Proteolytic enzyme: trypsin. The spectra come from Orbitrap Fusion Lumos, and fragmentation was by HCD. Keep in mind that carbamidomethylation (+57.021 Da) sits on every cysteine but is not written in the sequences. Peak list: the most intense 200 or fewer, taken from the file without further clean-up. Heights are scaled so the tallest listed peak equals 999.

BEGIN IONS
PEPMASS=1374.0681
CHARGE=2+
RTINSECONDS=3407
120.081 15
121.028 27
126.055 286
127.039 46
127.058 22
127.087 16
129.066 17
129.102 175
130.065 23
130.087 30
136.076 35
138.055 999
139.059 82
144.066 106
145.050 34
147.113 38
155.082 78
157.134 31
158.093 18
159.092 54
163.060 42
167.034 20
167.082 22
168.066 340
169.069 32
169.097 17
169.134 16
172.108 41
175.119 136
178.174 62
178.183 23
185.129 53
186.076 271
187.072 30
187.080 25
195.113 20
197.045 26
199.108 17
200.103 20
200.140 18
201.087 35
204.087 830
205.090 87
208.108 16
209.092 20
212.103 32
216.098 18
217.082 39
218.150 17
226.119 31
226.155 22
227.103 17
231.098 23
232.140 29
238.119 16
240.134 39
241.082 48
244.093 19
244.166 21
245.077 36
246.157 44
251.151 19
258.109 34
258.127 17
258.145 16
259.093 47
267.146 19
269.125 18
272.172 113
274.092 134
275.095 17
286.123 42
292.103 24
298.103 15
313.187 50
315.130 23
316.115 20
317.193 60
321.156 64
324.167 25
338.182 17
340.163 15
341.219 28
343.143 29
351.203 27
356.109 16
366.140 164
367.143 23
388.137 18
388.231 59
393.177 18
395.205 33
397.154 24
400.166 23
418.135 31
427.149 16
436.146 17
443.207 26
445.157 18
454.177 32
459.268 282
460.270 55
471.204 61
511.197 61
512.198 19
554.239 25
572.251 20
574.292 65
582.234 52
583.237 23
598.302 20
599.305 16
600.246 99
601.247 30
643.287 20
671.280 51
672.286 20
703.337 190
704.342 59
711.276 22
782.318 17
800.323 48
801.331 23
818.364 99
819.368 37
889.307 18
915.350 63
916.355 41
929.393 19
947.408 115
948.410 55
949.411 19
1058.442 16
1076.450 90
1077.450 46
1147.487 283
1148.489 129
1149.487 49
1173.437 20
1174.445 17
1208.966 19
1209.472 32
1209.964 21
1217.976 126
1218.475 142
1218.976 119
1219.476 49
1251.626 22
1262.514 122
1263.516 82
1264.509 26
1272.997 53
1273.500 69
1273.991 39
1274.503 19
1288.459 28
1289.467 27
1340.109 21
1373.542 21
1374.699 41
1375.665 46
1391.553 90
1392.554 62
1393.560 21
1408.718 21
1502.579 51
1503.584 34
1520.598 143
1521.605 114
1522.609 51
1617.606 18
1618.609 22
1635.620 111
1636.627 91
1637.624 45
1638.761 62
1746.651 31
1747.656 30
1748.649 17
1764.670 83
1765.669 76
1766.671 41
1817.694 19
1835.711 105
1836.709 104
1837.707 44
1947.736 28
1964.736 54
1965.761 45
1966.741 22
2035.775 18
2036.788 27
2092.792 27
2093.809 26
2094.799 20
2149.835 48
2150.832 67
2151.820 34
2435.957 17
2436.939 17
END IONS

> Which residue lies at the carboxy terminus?
Arginine, R.

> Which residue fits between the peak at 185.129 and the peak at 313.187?
Delta = 128.058; match: glutamine (Q) (residue mass 128.059).

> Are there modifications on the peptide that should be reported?
Negative.

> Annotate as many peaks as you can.
175.119 (y1), 246.157 (y2), 317.193 (y3), 388.231 (y4), 459.268 (y5), 574.292 (y6), 703.337 (y7), 818.364 (y8), 947.408 (y9), 1076.450 (y10), 1147.487 (y11), 1262.514 (y12), 1391.553 (y13), 1520.598 (y14), 1635.620 (y15), 1764.670 (y16), 1835.711 (y17), 1964.736 (y18), 2035.775 (y19), 2092.792 (y20), 2149.835 (y21), 1217.976 (y24++), 185.129 (b2), 313.187 (b3), 598.302 (b6), 158.093 (y1-NH3), 929.393 (y9-H2O), 1058.442 (y10-H2O), 1502.579 (y14-H2O), 1617.606 (y15-H2O), 1618.609 (y15-NH3), 1746.651 (y16-H2O), 1817.694 (y17-H2O), 1947.736 (y18-NH3), 1208.966 (y24-H2O++), 1209.472 (y24-NH3++), 1272.997 (y25-H2O++), 157.134 (a2), 258.109 (int GAE), 286.123 (int PGM), 298.103 (int AED-H2O), 315.130 (int GGAE), 316.115 (int AED), 343.143 (int PGMG), 400.166 (int PGMGG), 445.157 (int EAED), 471.204 (int PGMGGA), 460.270 (y5 M+1), 599.305 (b6 M+1), 704.342 (y7 M+1), 819.368 (y8 M+1), 948.410 (y9 M+1), 949.411 (y9 M+2), 1077.450 (y10 M+1), 1148.489 (y11 M+1), 1149.487 (y11 M+2), 1209.964 (y24-NH3++ M+1), 1218.475 (y24++ M+1), 1218.976 (y24++ M+2), 1219.476 (y24++ M+3), 1263.516 (y12 M+1), 1264.509 (y12 M+2), 1273.500 (y25-H2O++ M+1), 1273.991 (y25-H2O++ M+2), 1274.503 (y25-H2O++ M+3), 1392.554 (y13 M+1), 1393.560 (y13 M+2), 1503.584 (y14-H2O M+1), 1521.605 (y14 M+1), 1522.609 (y14 M+2), 1636.627 (y15 M+1), 1637.624 (y15 M+2), 1747.656 (y16-H2O M+1), 1748.649 (y16-H2O M+2), 1765.669 (y16 M+1), 1766.671 (y16 M+2), 1836.709 (y17 M+1), 1837.707 (y17 M+2), 2036.788 (y19 M+1), 2093.809 (y20 M+1), 2094.799 (y20 M+2), 2150.832 (y21 M+1), 2151.820 (y21 M+2)

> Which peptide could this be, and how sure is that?
1. LAQPGMGGAEAEDEEDAEEDEDAAAAR (99%)

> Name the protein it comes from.
Dapper homolog 3 (Dact3, Q0PHV7, Mus musculus), residues 47 to 73.

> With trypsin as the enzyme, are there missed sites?
None were missed.

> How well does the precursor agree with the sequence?
Calculated m/z 1374.0647 implies an error of +2.5 ppm.

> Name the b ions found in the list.
b2, b3 and b6.